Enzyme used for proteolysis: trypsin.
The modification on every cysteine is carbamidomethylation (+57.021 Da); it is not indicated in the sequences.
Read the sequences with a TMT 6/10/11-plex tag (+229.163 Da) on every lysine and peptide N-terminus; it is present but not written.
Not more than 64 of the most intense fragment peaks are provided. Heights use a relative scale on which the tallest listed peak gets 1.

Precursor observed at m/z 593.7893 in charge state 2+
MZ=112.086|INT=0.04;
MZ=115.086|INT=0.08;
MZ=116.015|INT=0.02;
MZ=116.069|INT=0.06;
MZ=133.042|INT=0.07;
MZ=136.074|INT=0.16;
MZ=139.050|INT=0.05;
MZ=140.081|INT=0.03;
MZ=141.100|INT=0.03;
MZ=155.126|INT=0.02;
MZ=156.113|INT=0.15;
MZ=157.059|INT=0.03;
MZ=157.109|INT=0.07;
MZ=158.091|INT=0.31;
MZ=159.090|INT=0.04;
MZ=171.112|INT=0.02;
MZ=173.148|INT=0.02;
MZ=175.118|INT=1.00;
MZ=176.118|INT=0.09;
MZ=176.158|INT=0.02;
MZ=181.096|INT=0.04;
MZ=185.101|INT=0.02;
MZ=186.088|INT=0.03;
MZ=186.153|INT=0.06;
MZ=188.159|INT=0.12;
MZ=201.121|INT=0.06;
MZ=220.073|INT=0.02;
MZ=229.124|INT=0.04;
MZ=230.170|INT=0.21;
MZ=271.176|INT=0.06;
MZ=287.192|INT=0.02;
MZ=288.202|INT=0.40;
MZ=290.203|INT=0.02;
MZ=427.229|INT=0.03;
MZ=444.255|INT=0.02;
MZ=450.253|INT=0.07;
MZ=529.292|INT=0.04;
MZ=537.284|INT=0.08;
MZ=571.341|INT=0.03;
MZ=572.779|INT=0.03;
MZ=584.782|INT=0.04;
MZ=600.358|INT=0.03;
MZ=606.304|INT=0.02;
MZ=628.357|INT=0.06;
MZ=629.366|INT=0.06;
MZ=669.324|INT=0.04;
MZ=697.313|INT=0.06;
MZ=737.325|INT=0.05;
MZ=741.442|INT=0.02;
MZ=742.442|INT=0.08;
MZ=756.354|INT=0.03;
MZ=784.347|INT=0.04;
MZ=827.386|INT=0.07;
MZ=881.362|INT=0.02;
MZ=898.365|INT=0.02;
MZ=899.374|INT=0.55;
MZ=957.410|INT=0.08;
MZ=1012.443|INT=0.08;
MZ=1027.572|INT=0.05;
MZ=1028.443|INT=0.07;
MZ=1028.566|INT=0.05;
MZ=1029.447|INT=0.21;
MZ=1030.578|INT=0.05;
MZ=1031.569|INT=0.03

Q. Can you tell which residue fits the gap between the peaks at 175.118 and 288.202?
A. The match is leucine or isoleucine (L/I): gap 113.084, residue mass 113.084.

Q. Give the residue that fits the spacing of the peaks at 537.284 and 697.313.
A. Observed difference: 160.029. Matching residue: cysteine (C) with carbamidomethylation. Residue mass: 160.031.

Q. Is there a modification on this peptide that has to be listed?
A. Negative.

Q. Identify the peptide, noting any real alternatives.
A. GYSCSDLR
ID confidence: firm, 99%

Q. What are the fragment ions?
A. y1 at 175.118; b6 at 899.374; y2 at 288.202; y1-NH3 at 158.091; whole tag at 230.170; immonium Y at 136.074; b3 at 537.284; immonium C(cam) at 133.042; b2 at 450.253; y1-H2O at 157.109; y2-NH3 at 271.176; b4 at 697.313; y6 at 737.325; precursor-H2O²⁺ at 584.782; b5 at 784.347; a4 at 669.324; immonium R-NH3 at 112.086; a5 at 756.354; b1 at 287.192; b6-H2O at 881.362

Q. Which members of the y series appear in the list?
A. y1, y2 and y6.